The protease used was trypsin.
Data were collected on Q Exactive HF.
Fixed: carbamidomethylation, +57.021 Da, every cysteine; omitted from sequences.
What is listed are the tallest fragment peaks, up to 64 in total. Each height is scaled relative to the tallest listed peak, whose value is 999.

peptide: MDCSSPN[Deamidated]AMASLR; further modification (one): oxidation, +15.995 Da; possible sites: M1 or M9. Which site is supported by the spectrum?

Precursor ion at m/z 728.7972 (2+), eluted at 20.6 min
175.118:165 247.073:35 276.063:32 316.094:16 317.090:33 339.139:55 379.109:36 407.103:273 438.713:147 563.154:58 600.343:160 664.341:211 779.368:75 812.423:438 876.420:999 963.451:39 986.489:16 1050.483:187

Modified at M9: MDCSSPN[Deamidated]AM[Oxidation]ASLR. With the modification on M9 there is a fit to b3 at 407.103, y6 at 664.341 and y8 at 876.420; with it on M1 there is not.

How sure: near certain
What each peak is: y1 175.118; y6 664.341; y7 779.368; y8 876.420; y8++ 438.713; y9 963.451; y10 1050.483; b2 247.073; b3 407.103; y6-CH4SO 600.343; y8-CH4SO 812.423; y10-CH4SO 986.489; b5-H2O 563.154; a3 379.109; int. DC 276.063